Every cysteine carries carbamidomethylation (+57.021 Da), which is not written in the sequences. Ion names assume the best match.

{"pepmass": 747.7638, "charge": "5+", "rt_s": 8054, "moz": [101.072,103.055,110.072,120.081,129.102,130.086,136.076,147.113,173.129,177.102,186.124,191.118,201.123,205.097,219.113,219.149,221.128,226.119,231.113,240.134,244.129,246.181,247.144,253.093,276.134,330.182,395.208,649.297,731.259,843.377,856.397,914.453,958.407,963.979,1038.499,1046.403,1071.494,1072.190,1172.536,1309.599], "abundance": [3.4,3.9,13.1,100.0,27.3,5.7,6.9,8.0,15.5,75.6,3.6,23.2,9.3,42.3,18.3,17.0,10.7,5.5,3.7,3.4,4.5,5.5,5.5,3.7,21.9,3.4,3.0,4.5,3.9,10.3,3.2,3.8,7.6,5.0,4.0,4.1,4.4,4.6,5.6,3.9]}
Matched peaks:
147.113  y1
246.181  y2
649.297  y5
843.377  y7
958.407  y8
1071.494  y9
1172.536  y10
1309.599  y11
914.453  y15++
963.979  y16++
205.097  b2
276.134  b3
129.102  y1-H2O
130.086  y1-NH3
856.397  y14-NH3++
177.102  a2
173.129  int. VT-CO
191.118  int. FA-CO
201.123  int. VT
219.113  int. FA
219.149  int. FV-CO
244.129  int. DK
247.144  int. FV
253.093  int. DH
101.072  imm Q
110.072  imm H
120.081  imm F
136.076  imm Y
Call: GFAFVTFDDHDTVDKIVVQKYHTIN(deam)GHNCEVK
Estimated probability: 90%
Competing matches: none found
Mods: deamidation on N25 | Calculated monoisotopic mass: 3733.7835 Da | Share of listed intensity explained: 89% | Bonds covered: 12 of 31 | Source protein: Heterogeneous nuclear ribonucleoprotein A3 (HNRNPA3, P51991) | Position in protein: 168-199 | Taxon: Homo sapiens | Observed mass: 3733.783 Da

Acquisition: The sample analysed here came from Homo sapiens. Digestion: trypsin. How were the ions fragmented? By HCD.